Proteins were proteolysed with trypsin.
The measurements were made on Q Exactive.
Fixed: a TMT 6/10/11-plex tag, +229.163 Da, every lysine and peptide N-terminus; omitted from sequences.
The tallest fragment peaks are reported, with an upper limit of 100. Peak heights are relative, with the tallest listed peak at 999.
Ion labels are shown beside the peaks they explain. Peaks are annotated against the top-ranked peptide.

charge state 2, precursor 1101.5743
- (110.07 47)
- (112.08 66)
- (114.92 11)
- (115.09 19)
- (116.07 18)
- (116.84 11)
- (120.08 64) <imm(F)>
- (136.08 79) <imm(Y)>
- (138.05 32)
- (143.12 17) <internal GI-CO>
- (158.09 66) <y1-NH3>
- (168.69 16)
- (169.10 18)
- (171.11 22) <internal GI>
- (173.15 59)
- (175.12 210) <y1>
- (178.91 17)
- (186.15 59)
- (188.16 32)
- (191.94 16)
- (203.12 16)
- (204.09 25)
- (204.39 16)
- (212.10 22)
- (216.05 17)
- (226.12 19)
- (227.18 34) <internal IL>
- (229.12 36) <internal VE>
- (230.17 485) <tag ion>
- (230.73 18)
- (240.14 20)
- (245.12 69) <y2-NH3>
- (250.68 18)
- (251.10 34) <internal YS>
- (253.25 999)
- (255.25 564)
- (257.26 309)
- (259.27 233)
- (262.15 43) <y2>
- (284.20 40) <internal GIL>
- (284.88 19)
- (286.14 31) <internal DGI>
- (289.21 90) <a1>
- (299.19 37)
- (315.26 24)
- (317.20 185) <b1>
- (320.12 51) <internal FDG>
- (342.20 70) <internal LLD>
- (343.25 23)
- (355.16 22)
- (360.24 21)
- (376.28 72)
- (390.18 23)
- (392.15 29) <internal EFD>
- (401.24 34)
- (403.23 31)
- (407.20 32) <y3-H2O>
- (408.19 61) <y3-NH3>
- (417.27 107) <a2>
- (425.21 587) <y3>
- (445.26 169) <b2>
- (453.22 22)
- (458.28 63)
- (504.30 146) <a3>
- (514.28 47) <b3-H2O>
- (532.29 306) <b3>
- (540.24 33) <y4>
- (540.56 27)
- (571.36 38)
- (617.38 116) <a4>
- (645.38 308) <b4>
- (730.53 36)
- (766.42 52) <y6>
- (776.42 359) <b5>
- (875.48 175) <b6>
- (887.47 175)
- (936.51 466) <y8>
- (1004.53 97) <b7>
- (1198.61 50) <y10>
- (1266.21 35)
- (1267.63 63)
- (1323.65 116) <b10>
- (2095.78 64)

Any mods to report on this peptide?
No, there is none to report.

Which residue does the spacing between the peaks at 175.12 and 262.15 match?
A difference of 87.03 is observed; it matches serine (S), residue mass 87.03.

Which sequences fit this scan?
#1 SQSLMVEFDGILLDYSR: 0.99